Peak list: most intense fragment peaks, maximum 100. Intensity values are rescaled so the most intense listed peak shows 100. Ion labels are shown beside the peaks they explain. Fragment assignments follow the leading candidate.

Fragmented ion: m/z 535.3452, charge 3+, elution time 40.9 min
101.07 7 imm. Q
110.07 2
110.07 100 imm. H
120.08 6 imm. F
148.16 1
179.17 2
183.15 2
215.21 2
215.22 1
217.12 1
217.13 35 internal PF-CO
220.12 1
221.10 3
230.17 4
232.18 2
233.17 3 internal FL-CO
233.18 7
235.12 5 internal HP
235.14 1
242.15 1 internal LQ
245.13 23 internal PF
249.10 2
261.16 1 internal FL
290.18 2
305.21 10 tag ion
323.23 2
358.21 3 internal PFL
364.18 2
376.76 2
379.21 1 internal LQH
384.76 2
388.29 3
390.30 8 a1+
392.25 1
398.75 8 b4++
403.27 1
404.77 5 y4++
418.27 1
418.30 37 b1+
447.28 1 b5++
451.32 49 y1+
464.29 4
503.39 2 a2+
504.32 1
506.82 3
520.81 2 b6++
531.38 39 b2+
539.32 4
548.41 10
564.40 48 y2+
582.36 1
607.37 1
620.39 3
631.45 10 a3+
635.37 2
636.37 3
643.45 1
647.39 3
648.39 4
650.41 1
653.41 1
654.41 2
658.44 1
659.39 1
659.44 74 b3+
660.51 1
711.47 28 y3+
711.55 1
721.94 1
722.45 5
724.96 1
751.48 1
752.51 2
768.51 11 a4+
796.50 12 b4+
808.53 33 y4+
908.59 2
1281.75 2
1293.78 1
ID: [TMTpro]-LLQHPFLK[TMTpro] [0.98]
Molecular formula: C65[13C]14H128N14[15N]4O16; Monoisotopic mass: 1603.0107 Da; Intensity explained: 83%; Backbone bonds with an ion: 7 of 7; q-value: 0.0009; Precursor neutral mass: 1603.014 Da; Termini: one end was not made by the enzyme

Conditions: The analysed material came from Homo sapiens. Sample conditions: material: cells; health: childhood B cell precursor acute lymphoblastic leukemia; extract: soluble protein after heat treatment; fraction: 57. Proteins were cut into peptides with trypsin. Fragment spectra were generated by HCD and measured on Q Exactive HF.